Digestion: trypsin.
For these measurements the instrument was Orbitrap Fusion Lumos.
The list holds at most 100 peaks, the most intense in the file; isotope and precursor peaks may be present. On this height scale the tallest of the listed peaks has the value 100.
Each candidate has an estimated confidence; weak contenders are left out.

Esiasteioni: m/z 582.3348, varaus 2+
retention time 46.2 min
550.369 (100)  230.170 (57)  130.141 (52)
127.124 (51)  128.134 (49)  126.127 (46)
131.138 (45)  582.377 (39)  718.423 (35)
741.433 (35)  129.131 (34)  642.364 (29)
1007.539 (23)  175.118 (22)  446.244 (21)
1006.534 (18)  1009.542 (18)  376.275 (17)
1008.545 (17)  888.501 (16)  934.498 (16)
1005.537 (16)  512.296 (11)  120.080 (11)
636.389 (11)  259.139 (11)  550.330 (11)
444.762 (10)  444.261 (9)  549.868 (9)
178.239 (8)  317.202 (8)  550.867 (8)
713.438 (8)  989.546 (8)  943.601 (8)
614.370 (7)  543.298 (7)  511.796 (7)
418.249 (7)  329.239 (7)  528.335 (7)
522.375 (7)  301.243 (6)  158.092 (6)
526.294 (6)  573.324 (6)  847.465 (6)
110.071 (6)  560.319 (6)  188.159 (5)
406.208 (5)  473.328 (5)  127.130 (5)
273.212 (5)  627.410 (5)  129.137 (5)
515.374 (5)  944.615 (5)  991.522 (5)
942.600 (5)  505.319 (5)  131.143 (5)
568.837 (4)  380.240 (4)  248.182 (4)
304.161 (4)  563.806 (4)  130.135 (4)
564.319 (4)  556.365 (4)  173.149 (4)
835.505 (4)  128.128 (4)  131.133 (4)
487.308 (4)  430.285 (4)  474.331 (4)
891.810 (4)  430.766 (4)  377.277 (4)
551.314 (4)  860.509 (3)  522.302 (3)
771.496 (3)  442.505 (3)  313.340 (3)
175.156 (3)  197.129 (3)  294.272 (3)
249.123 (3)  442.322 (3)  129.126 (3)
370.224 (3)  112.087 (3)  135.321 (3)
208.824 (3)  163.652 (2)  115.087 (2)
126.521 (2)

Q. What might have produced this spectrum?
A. [TMT6plex]-SEPVVFTR
ID confidence: very strong
Also possible: none

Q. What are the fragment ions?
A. 175.12: y1; 522.30: y4; 718.42: y6; 847.47: y7; 317.20: b1; 446.24: b2; 543.30: b3; 642.36: b4; 741.43: b5; 888.50: b6; 989.55: b7; 158.09: y1-NH3; 259.14: y2-NH3; 406.21: y3-NH3; 418.25: a2; 614.37: a4; 713.44: a5; 860.51: a6; 573.32: parent-H2O++; 112.09: imm(R-NH3); 120.08: imm(F); 230.17: intact tag; 126.13: tag reporter; 127.12: tag reporter; 127.13: tag reporter; 128.13: tag reporter; 128.13: tag reporter; 129.13: tag reporter; 129.13: tag reporter; 129.14: tag reporter; 130.14: tag reporter; 130.14: tag reporter; 131.13: tag reporter; 131.14: tag reporter; 131.14: tag reporter